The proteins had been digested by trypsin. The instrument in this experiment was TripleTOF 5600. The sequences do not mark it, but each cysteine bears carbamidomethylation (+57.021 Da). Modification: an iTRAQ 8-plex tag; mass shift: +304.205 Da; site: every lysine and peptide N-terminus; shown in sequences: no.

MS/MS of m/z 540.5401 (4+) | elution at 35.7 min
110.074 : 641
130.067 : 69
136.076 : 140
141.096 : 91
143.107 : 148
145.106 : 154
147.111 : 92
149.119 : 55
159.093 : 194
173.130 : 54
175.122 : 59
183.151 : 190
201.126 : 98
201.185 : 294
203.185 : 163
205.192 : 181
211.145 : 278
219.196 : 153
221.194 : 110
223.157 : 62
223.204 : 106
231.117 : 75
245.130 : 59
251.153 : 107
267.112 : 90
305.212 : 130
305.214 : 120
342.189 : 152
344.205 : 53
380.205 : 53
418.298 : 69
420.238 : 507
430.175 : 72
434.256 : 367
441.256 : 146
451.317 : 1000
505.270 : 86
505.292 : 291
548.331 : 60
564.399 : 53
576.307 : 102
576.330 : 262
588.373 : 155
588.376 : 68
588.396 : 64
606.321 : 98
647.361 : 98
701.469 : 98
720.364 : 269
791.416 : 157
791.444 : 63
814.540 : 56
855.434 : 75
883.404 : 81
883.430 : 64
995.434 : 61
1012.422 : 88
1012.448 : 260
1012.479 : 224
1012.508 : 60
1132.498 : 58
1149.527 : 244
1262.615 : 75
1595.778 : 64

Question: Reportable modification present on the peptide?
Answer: No modifications to list.

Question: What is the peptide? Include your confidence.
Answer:
  DWNYEHLFADIK [0.99]

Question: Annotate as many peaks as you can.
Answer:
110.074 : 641 imm. H
130.067 : 69 ?
136.076 : 140 imm. Y
141.096 : 91 ?
143.107 : 148 ?
145.106 : 154 ?
147.111 : 92 ?
149.119 : 55 ?
159.093 : 194 imm. W
173.130 : 54 ?
175.122 : 59 ?
183.151 : 190 ?
201.126 : 98 ?
201.185 : 294 ?
203.185 : 163 ?
205.192 : 181 ?
211.145 : 278 ?
219.196 : 153 ?
221.194 : 110 ?
223.157 : 62 ?
223.204 : 106 ?
231.117 : 75 ?
245.130 : 59 ?
251.153 : 107 ?
267.112 : 90 ?
305.212 : 130 ?
305.214 : 120 tag ion
342.189 : 152 ?
344.205 : 53 ?
380.205 : 53 ?
418.298 : 69 ?
420.238 : 507 b1
430.175 : 72 int YEH
434.256 : 367 ?
441.256 : 146 ?
451.317 : 1000 y1
505.270 : 86 ?
505.292 : 291 ?
548.331 : 60 ?
564.399 : 53 y2
576.307 : 102 ?
576.330 : 262 ?
588.373 : 155 ?
588.376 : 68 ?
588.396 : 64 ?
606.321 : 98 b2
647.361 : 98 ?
701.469 : 98 ?
720.364 : 269 b3
791.416 : 157 ?
791.444 : 63 ?
814.540 : 56 ?
855.434 : 75 a4
883.404 : 81 ?
883.430 : 64 b4
995.434 : 61 b5-NH3
1012.422 : 88 ?
1012.448 : 260 ?
1012.479 : 224 b5
1012.508 : 60 ?
1132.498 : 58 b6-NH3
1149.527 : 244 b6
1262.615 : 75 b7
1595.778 : 64 ?

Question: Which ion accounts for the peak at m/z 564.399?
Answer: mz=564.399; ion=y2; description=the last 2 residues (IK), charge 1+